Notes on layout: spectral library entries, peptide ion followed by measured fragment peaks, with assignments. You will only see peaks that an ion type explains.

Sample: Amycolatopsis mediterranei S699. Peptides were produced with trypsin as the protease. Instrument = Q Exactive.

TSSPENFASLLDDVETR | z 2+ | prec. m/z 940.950
	m/z 171.076 I 8 (b2-H2O)
	m/z 175.119 I 13 (y1)
	m/z 199.108 I 12 (internal-PE-CO)
	m/z 201.123 I 5 (internal-SL)
	m/z 227.103 I 23 (internal-PE)
	m/z 258.108 I 13 (b3-H2O)
	m/z 276.166 I 29 (y2)
	m/z 296.123 I 6 (internal-SPE-H2O)
	m/z 314.136 I 6 (internal-SPE)
	m/z 341.144 I 34 (internal-PEN)
	m/z 405.207 I 13 (y3)
	m/z 428.179 I 7 (internal-SPEN)
	m/z 488.211 I 8 (internal-PENF)
	m/z 504.279 I 26 (y4)
	m/z 599.231 I 6 (b6-NH3)
	m/z 619.306 I 30 (y5)
	m/z 734.331 I 29 (y6)
	m/z 746.303 I 5 (b7-NH3)
	m/z 794.878 I 12 (y14-NH3^2)
	m/z 803.386 I 4 (y14^2)
	m/z 838.406 I 6 (y15-NH3^2)
	m/z 847.419 I 58 (y7)
	m/z 960.494 I 24 (y8)
	m/z 1047.531 I 67 (y9)
	m/z 1048.535 I 84 (y9 isotope)
	m/z 1118.568 I 72 (y10)
	m/z 1119.573 I 100 (y10 isotope)
	m/z 1265.626 I 18 (y11)
	m/z 1379.656 I 15 (y12)
Confidence: 0.99

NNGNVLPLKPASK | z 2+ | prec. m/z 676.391
	m/z 129.102 I 20 (y1-H2O)
	m/z 147.112 I 5 (y1)
	m/z 211.144 I 6 (internal-LP)
	m/z 212.066 I 10 (b2-NH3)
	m/z 229.093 I 24 (b2)
	m/z 286.112 I 6 (b3)
	m/z 339.240 I 22 (internal-PLK)
	m/z 383.132 I 10 (b4-NH3)
	m/z 384.223 I 5 (y4-H2O)
	m/z 400.160 I 22 (b4)
	m/z 402.235 I 75 (y4)
	m/z 482.199 I 19 (b5-NH3)
	m/z 499.228 I 22 (b5)
	m/z 530.328 I 13 (y5)
	m/z 595.275 I 5 (b6-NH3)
	m/z 667.881 I 5 (precursor-NH3^2)
	m/z 740.465 I 100 (y7)
	m/z 853.551 I 46 (y8)
	m/z 952.620 I 13 (y9)
	m/z 1066.660 I 5 (y10)
	m/z 1123.674 I 13 (y11)
Confidence: 0.99

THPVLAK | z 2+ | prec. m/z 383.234
	m/z 70.066 I 22 (imm P)
	m/z 72.081 I 52 (imm V)
	m/z 74.061 I 3 (a1)
	m/z 84.081 I 24 (imm K-NH3)
	m/z 86.097 I 9 (imm L/I)
	m/z 110.071 I 52 (imm H)
	m/z 129.102 I 29 (y1-H2O)
	m/z 130.086 I 15 (y1-NH3)
	m/z 147.113 I 24 (y1)
	m/z 169.133 I 17 (internal-PV-CO)
	m/z 197.128 I 49 (internal-PV)
	m/z 201.123 I 18 (y2-NH3)
	m/z 211.119 I 21 (a2)
	m/z 218.150 I 16 (y2)
	m/z 221.103 I 8 (b2-H2O)
	m/z 239.113 I 100 (b2)
	m/z 310.212 I 32 (internal-PVL)
	m/z 331.234 I 28 (y3)
	m/z 332.711 I 7 (y6^2)
	m/z 374.719 I 7 (precursor-NH3^2)
	m/z 381.250 I 16 (internal-PVLA)
	m/z 527.352 I 87 (y5)
Confidence: 0.99

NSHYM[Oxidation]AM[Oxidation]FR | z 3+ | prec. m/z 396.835
	m/z 87.056 I 47 (a1)
	m/z 110.071 I 90 (imm H)
	m/z 112.087 I 13 (imm R-NH3)
	m/z 120.081 I 30 (imm F)
	m/z 136.076 I 50 (imm Y)
	m/z 158.092 I 13 (y1-NH3)
	m/z 175.119 I 100 (y1)
	m/z 322.186 I 96 (y2)
	m/z 405.223 I 38 (y3-CH4SO)
	m/z 469.220 I 34 (y3)
	m/z 476.262 I 39 (y4-CH4SO)
	m/z 623.292 I 21 (y5-CH4SO)
	m/z 786.362 I 31 (y6-CH4SO)
	m/z 850.355 I 13 (y6)
Confidence: 0.95